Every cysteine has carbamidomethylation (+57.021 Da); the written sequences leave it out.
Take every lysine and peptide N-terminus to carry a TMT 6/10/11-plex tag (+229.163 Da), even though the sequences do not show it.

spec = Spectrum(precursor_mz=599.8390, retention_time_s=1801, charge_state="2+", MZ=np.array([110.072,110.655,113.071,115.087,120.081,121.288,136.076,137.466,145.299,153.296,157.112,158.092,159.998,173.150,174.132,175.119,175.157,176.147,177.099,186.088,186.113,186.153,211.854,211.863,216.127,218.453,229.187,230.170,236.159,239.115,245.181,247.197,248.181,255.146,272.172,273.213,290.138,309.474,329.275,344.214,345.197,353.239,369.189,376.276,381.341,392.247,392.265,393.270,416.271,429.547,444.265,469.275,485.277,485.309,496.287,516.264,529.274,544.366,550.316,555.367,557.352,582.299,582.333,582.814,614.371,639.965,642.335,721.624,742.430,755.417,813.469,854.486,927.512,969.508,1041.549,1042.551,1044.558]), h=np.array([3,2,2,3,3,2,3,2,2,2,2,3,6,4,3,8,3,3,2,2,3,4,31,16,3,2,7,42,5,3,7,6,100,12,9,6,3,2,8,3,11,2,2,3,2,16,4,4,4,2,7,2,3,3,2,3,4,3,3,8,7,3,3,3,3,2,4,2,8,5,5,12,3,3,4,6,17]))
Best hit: DVLGQANPR (high, 99%)
Theoretical neutral mass: 1197.6669 Da
Matched intensity: 29%
Bond coverage: 8 of 8
Observed mass: 1197.663 Da
Order not fixed by the main ion series: none
Matched peaks:
158.092,y1-NH3
175.119,y1
230.170,intact tag
255.146,y2-NH3
272.172,y2
345.197,b1
369.189,y3-NH3
416.271,a2
444.265,b2
557.352,b3
614.371,b4
642.335,y6
742.430,b5
755.417,y7
813.469,b6
854.486,y8
927.512,b7

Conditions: Organism: Synechococcus elongatus PCC 7942 = FACHB-805. Acetone precipitation, TFE-assisted reduction/alkylation, trypsin/LysC digestion, C18 StageTip cleanup, TMT labelling and pooling; nanoLC C18 125-min gradient on Q Exactive HF-X, top-15 HCD DDA. Sample details: strain: PCC 7942; method: TMT labelling, nanoLC-MS/MS Q Exactive HF-X, HCD DDA; mixed conditions: uninduced, 2 h induced, 4 h induced degron system (3 replicates each). Enzymatic digestion was performed using trypsin.